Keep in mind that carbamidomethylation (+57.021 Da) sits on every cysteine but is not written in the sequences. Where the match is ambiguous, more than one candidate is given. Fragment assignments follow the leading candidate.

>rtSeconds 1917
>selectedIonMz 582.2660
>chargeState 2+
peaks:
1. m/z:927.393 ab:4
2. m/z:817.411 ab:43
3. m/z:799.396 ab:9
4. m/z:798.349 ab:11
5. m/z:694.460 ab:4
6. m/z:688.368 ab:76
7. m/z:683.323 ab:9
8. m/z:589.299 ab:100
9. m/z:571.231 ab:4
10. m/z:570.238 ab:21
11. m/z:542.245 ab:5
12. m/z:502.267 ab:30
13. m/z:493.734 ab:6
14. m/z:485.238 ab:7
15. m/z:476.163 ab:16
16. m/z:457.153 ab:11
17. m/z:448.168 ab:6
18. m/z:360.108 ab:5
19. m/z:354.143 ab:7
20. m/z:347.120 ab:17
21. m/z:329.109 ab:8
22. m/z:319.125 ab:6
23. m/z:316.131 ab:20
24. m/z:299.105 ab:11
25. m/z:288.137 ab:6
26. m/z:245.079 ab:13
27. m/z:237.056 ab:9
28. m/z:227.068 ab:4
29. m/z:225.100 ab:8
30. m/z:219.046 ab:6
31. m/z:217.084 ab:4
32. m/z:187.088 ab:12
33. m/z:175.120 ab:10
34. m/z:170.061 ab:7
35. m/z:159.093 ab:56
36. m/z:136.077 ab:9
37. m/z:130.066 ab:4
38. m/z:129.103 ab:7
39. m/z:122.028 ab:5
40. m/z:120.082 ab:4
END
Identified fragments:
m/z 175.12: y1 +R
m/z 502.27: y4 +PTE
m/z 589.30: y5 +S
m/z 688.37: y6 +V
m/z 817.41: y7 +E
m/z 347.12: b2 +CW
m/z 476.16: b3 +E
m/z 485.24: y4-NH3
m/z 799.40: y7-H2O
m/z 493.73: y8-NH3^2
m/z 329.11: b2-H2O
m/z 319.13: a2
m/z 448.17: a3
m/z 288.14: internal-WE-CO
m/z 316.13: internal-WE
m/z 159.09: immonium W
ID: CWEVSPTER, 99%
Modified residues: only the fixed ones
Formula: C49H74N14O17S
Calculated mass: 1162.5077 Da
Protein: Abnormal spindle-like microcephaly-associated protein (ASPM, Q8IZT6)
Measured neutral mass: 1162.517 Da

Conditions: The sample is from Homo sapiens. Peptides were fragmented with HCD.